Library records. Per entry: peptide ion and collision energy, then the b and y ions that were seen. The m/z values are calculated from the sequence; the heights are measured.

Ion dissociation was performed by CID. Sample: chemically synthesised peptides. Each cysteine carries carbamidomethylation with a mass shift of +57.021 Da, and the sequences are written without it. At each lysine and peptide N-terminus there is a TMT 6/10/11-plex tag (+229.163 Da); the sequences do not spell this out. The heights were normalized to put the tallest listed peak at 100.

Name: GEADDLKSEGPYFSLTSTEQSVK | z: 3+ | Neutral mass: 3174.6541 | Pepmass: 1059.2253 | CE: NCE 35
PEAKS
    mz:1989.001 int:4 y16
    mz:1901.969 int:2 y15
    mz:1867.948 int:2 b13
    mz:1772.927 int:21 y14
    mz:1720.879 int:2 b12
    mz:1715.905 int:7 y13
    mz:1618.853 int:3 y12
    mz:1460.763 int:9 b10
    mz:1455.789 int:15 y11
    mz:1445.242 int:3 y22 2+
    mz:1403.742 int:17 b9
    mz:1400.700 int:21 b22 2+
    mz:1380.721 int:14 y21 2+
    mz:1351.166 int:25 b21 2+
    mz:1345.202 int:8 y20 2+
    mz:1308.721 int:47 y10
    mz:1307.650 int:38 b20 2+
    mz:1287.689 int:65 y19 2+
    mz:1274.699 int:5 b8
    mz:1243.621 int:45 b19 2+
    mz:1230.175 int:100 y18 2+
    mz:1221.689 int:34 y9
    mz:1187.667 int:10 b7
    mz:1179.099 int:9 b18 2+
    mz:1173.633 int:11 y17 2+
    mz:1128.575 int:15 b17 2+
    mz:1108.605 int:58 y8
    mz:1085.059 int:29 b16 2+
    mz:1034.536 int:43 b15 2+
    mz:1007.557 int:49 y7
    mz:995.004 int:2 y16 2+
    mz:977.994 int:52 b14 2+
    mz:934.478 int:57 b13 2+
    mz:920.525 int:45 y6
    mz:886.967 int:2 y14 2+
    mz:860.943 int:26 b12 2+
    mz:858.456 int:2 y13 2+
    mz:830.409 int:8 b6
    mz:819.477 int:23 y5
    mz:779.412 int:3 b11 2+
    mz:730.885 int:17 b10 2+
    mz:717.325 int:77 b5
    mz:702.375 int:61 b9 2+
    mz:690.435 int:24 y4
    mz:637.853 int:8 b8 2+
    mz:602.298 int:52 b4
    mz:594.337 int:14 b7 2+
    mz:562.376 int:22 y3
    mz:504.282 int:2 y7 2+
    mz:487.271 int:5 b3
    mz:475.344 int:13 y2
    mz:416.234 int:11 b2
    mz:376.276 int:24 y1

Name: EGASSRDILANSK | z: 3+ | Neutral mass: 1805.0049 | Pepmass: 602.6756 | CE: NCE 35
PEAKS
    mz:1045.548 int:8 b8
    mz:989.583 int:10 y7
    mz:932.464 int:3 b7
    mz:874.556 int:31 y6
    mz:817.437 int:38 b6
    mz:761.472 int:64 y5
    mz:724.407 int:100 y12 2+
    mz:715.875 int:23 b12 2+
    mz:695.896 int:5 y11 2+
    mz:672.359 int:26 b11 2+
    mz:661.335 int:8 b5
    mz:660.378 int:10 y10 2+
    mz:648.388 int:54 y4
    mz:616.862 int:8 y9 2+
    mz:615.338 int:18 b10 2+
    mz:579.819 int:41 b9 2+
    mz:577.351 int:46 y3
    mz:574.303 int:33 b4
    mz:573.346 int:8 y8 2+
    mz:523.277 int:18 b8 2+
    mz:495.295 int:5 y7 2+
    mz:487.271 int:13 b3
    mz:466.735 int:92 b7 2+
    mz:463.308 int:21 y2
    mz:416.234 int:8 b2
    mz:409.222 int:21 b6 2+
    mz:376.276 int:28 y1
    mz:359.213 int:15 b1
    mz:289.179 int:10 y3 2+
    mz:188.642 int:3 y1 2+

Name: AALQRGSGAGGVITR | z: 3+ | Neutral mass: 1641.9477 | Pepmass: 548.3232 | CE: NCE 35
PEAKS
    mz:1254.712 int:3 b12
    mz:1155.643 int:2 b11
    mz:970.563 int:1 b8
    mz:874.474 int:47 y10
    mz:817.453 int:12 y9
    mz:734.925 int:46 b14 2+
    mz:730.421 int:27 y8
    mz:684.401 int:100 b13 2+
    mz:673.399 int:26 y7
    mz:671.881 int:46 y14 2+
    mz:636.363 int:13 y13 2+
    mz:627.859 int:100 b12 2+
    mz:613.387 int:71 b4
    mz:602.362 int:41 y6
    mz:578.325 int:40 b11 2+
    mz:521.304 int:10 b9 2+
    mz:515.791 int:13 y11 2+
    mz:488.319 int:6 y4
    mz:485.328 int:43 b3
    mz:457.274 int:8 b7 2+
    mz:413.758 int:6 b6 2+
    mz:409.230 int:1 y9 2+
    mz:389.251 int:11 y3
    mz:385.248 int:27 b5 2+
    mz:372.244 int:27 b2
    mz:337.203 int:1 y7 2+
    mz:301.207 int:11 b1
    mz:276.167 int:4 y2
    mz:273.174 int:6 y5 2+
    mz:175.119 int:17 y1

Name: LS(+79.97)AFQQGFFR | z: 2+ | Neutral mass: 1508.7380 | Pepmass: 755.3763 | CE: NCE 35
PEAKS
    mz:1335.634 int:10 b9
    mz:1188.565 int:8 b8
    mz:1167.498 int:16 y9
    mz:1041.497 int:3 b7
    mz:1000.500 int:100 y8
    mz:984.475 int:10 b6
    mz:929.463 int:34 y7
    mz:856.417 int:14 b5
    mz:782.394 int:21 y6
    mz:728.358 int:15 b4
    mz:654.336 int:19 y5
    mz:584.253 int:1 y9 2+
    mz:581.290 int:4 b3
    mz:526.277 int:18 y4
    mz:510.253 int:12 b2
    mz:469.256 int:5 y3
    mz:343.254 int:27 b1
    mz:322.187 int:7 y2

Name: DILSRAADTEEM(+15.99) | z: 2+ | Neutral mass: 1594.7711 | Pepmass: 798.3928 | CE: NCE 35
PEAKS
    mz:1251.589 int:11 y11
    mz:1138.505 int:6 y10
    mz:1071.600 int:17 b8
    mz:1025.420 int:11 y9
    mz:956.573 int:11 b7
    mz:782.287 int:22 y7
    mz:715.870 int:89 b11 2+
    mz:658.397 int:11 b4
    mz:651.349 int:44 b10 2+
    mz:586.827 int:6 b9 2+
    mz:571.365 int:11 b3
    mz:536.303 int:100 b8 2+
    mz:478.790 int:6 b7 2+
    mz:458.281 int:11 b2
    mz:345.197 int:22 b1

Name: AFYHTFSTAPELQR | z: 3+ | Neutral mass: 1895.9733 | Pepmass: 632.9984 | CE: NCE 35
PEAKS
    mz:1255.631 int:1 b9
    mz:1149.590 int:8 y10
    mz:1048.542 int:27 y9
    mz:901.474 int:58 y8
    mz:861.938 int:7 b13 2+
    mz:849.446 int:2 b5
    mz:814.442 int:32 y7
    mz:797.909 int:4 b12 2+
    mz:748.398 int:20 b4
    mz:741.367 int:6 b11 2+
    mz:713.394 int:31 y6
    mz:643.828 int:36 y11 2+
    mz:642.357 int:100 y5
    mz:611.339 int:37 b3
    mz:592.801 int:11 b8 2+
    mz:575.299 int:55 y10 2+
    mz:545.304 int:4 y4
    mz:542.277 int:30 b7 2+
    mz:524.775 int:11 y9 2+
    mz:498.761 int:30 b6 2+
    mz:448.276 int:5 b2
    mz:425.226 int:45 b5 2+
    mz:416.262 int:74 y3
    mz:374.703 int:27 b4 2+
    mz:321.682 int:5 y5 2+
    mz:301.207 int:1 b1

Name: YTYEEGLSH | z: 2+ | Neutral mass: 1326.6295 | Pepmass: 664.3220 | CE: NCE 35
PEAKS
    mz:1172.567 int:100 b8
    mz:1085.535 int:94 b7
    mz:972.451 int:39 b6
    mz:935.411 int:4 y8
    mz:915.430 int:34 b5
    mz:834.363 int:2 y7
    mz:786.387 int:36 b4
    mz:657.345 int:5 b3
    mz:542.257 int:19 y5
    mz:494.281 int:6 b2
    mz:413.214 int:14 y4
    mz:393.234 int:7 b1
    mz:356.193 int:2 y3
    mz:243.109 int:29 y2
    mz:207.111 int:2 y4 2+

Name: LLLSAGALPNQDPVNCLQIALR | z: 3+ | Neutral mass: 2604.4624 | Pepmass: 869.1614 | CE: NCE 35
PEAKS
    mz:1637.843 int:4 y14
    mz:1422.815 int:5 b12
    mz:1307.788 int:3 b11
    mz:1298.688 int:6 y11
    mz:1183.662 int:16 y10
    mz:1179.730 int:3 b10
    mz:1132.115 int:1 y21 2+
    mz:1086.609 int:2 y9
    mz:1065.687 int:2 b9
    mz:1019.031 int:2 y19 2+
    mz:987.540 int:12 y8
    mz:975.515 int:3 y18 2+
    mz:968.634 int:79 b8
    mz:939.996 int:2 y17 2+
    mz:911.486 int:3 y16 2+
    mz:875.967 int:1 y15 2+
    mz:873.497 int:3 y7
    mz:855.550 int:22 b7
    mz:819.425 int:100 y14 2+
    mz:784.513 int:7 b6
    mz:770.899 int:3 y13 2+
    mz:727.492 int:5 b5
    mz:713.467 int:8 y6
    mz:656.454 int:3 b4
    mz:649.848 int:3 y11 2+
    mz:600.383 int:7 y5
    mz:592.334 int:13 y10 2+
    mz:569.422 int:3 b3
    mz:543.808 int:2 y9 2+
    mz:494.274 int:1 y8 2+
    mz:472.324 int:9 y4
    mz:456.338 int:5 b2
    mz:437.252 int:1 y7 2+
    mz:359.240 int:9 y3
    mz:343.254 int:3 b1
    mz:288.203 int:3 y2